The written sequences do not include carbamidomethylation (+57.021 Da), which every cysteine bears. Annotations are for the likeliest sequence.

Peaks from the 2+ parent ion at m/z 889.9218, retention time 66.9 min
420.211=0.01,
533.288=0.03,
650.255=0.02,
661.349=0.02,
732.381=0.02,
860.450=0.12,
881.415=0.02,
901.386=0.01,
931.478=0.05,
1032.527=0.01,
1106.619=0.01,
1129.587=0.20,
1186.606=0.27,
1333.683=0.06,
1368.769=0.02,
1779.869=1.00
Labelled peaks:
420.211	y4+
533.288	y5+
661.349	y6+
732.381	y7+
860.450	y9+
931.478	y10+
1032.527	y11+
1129.587	y12+
1186.606	y13+
1333.683	y14+
650.255	b6+
901.386	b9-H2O+
881.415	parent-NH3++
Putative IDs:
* GLDCFGPTAGAAQLEGSK (prob. 0.99)
Chemical formula: C75H119N21O27S
Theoretical neutral mass: 1777.8305 Da
Precursor error: -0.8 ppm
Explained intensity: 45%
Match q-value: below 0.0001
Neutral mass: 1777.829 Da
Order not shown by the fragments: G1-C4, G10-A11, E15-K18

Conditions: Sample organism: Pseudomonas fluorescens. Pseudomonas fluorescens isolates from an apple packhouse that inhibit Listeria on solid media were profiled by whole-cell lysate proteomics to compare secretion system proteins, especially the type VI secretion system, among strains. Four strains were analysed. Sample details: material: cells; medium: BHI broth; time: 24 h growth; extract: whole-cell lysate, tryptic digest. Peptides were produced with trypsin as the protease. The instrument used was TripleTOF 6600.